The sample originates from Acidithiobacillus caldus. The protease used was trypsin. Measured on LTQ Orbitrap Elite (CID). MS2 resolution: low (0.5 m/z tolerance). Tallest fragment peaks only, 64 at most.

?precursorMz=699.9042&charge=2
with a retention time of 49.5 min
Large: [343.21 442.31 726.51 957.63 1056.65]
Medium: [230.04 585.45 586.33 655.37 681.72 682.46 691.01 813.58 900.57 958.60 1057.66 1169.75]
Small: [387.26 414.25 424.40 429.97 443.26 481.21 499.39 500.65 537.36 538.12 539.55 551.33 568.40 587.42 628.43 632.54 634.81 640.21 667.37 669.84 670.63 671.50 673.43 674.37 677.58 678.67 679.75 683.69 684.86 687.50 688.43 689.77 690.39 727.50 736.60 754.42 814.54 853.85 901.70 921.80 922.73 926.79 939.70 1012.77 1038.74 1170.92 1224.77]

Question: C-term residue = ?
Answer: That is arginine (R).

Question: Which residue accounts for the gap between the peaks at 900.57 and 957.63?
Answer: The spacing of 57.06 matches glycine (G), whose residue mass is 57.02.

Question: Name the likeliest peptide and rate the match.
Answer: TQLVGSSPEILVR
Conf.: 0.99

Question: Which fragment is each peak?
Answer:
  230.04 b2
  343.21 b3
  387.26 y3
  414.25 a4
  424.40 b4-H2O
  442.31 b4
  443.26 b4 M+1
  499.39 b5
  568.40 b6-H2O
  585.45 y11++
  655.37 b7-H2O
  673.43 b7
  674.37 b7 M+1
  691.01 precursor-H2O++
  726.51 y6
  727.50 y6 M+1
  813.58 y7
  814.54 y7 M+1
  900.57 y8
  901.70 y8 M+1
  957.63 y9
  958.60 y9 M+1
  1038.74 y10-H2O
  1056.65 y10
  1057.66 y10 M+1
  1169.75 y11
  1170.92 y11 M+1
  1224.77 b12

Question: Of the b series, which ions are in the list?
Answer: b2, b3, b4, b5, b7 and b12.